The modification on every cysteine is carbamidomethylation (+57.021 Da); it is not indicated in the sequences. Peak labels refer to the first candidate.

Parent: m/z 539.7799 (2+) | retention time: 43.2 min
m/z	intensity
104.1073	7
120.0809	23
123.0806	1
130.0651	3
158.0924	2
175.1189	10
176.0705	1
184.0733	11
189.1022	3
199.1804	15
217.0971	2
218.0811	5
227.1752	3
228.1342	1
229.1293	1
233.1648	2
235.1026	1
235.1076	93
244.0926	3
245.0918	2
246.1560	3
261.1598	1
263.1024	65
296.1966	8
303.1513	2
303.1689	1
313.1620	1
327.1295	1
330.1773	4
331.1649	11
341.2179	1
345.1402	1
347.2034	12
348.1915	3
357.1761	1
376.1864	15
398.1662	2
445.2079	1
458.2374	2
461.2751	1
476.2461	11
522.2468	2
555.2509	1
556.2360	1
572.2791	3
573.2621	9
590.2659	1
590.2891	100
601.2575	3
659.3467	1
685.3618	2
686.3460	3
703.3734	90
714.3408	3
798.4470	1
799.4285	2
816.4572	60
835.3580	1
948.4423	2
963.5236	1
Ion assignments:
y(1): 175.1189
y(2): 246.1560
y(3): 347.2034
y(4): 476.2461
y(5): 590.2891
y(6): 703.3734
y(7): 816.4572
y(8): 963.5236
b(2): 263.1024
b(3): 376.1864
y(1)-NH3: 158.0924
y(2)-NH3: 229.1293
y(3)-NH3: 330.1773
y(4)-H2O: 458.2374
y(5)-H2O: 572.2791
y(5)-NH3: 573.2621
y(6)-H2O: 685.3618
y(6)-NH3: 686.3460
y(7)-H2O: 798.4470
y(7)-NH3: 799.4285
b(2)-H2O: 245.0918
b(6)-H2O: 714.3408
a(2): 235.1076
a(3): 348.1915
int LI-CO: 199.1804
int LI: 227.1752
int IN: 228.1342
int FL-CO: 233.1648
int NE: 244.0926
int FL: 261.1598
int NET-H2O: 327.1295
int LIN: 341.2179
int NET: 345.1402
int INE: 357.1761
Imm-F: 120.0809
Candidates, best first:
#1 N(+0.98)FLINETAR - confident, 99%
Modified residues: deamidation on N1 | Elemental formula: C47H75N13O16 | Monoisotopic mass: 1077.5455 Da | Intensity explained: 88% | Cleavages seen: 8 of 8 | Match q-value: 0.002 | Measured neutral mass: 1077.545 Da | Residues the ladder does not order: none

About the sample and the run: Digestion of the proteins employed trypsin. The data were collected using HCD fragmentation.